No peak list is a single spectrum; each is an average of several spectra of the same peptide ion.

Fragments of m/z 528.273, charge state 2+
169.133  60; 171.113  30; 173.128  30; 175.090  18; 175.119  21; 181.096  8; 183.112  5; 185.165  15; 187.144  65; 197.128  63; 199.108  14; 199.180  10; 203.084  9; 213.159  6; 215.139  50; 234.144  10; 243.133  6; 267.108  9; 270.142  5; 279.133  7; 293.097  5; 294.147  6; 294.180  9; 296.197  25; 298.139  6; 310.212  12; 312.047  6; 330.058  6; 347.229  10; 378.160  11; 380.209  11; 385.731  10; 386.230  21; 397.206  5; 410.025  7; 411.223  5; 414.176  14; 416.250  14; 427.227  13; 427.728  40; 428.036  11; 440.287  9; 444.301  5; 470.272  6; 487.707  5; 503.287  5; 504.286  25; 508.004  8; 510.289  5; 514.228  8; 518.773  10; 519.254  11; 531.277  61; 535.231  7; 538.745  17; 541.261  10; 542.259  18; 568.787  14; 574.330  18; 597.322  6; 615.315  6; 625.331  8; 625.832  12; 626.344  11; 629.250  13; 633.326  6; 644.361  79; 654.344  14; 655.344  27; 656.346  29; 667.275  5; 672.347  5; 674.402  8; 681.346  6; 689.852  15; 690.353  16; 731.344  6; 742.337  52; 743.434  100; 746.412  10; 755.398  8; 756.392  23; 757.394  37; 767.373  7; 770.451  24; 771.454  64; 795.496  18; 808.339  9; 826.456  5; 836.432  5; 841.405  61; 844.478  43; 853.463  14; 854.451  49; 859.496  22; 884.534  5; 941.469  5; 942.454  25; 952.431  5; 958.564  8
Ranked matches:
1) LTVLDS(+79.97)LSK, probability 85%
2) LTVLDSLS(+79.97)K, probability 10%
The fragments leave the site open.
Molecular formula: C43H79N10O18P
Theoretical neutral mass: 1054.5311 Da
Explained intensity: 38%
Source protein: Phosphoglycerate kinase (pgk, P0A799)
Organism: Escherichia coli
Peak assignments (best match): 234.144: y2, 347.229: y3, 514.228: y4, 629.250: y5, 742.337: y6, 841.405: y7, 942.454: y8, 215.139: b2, 416.250: y4-H3PO4, 531.277: y5-H3PO4, 644.361: y6-H3PO4, 743.434: y7-H3PO4, 844.478: y8-H3PO4, 197.128: b2-H2O, 296.197: b3-H2O, 187.144: a2

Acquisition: Origin (species): Escherichia coli. Acquired with HCD fragmentation.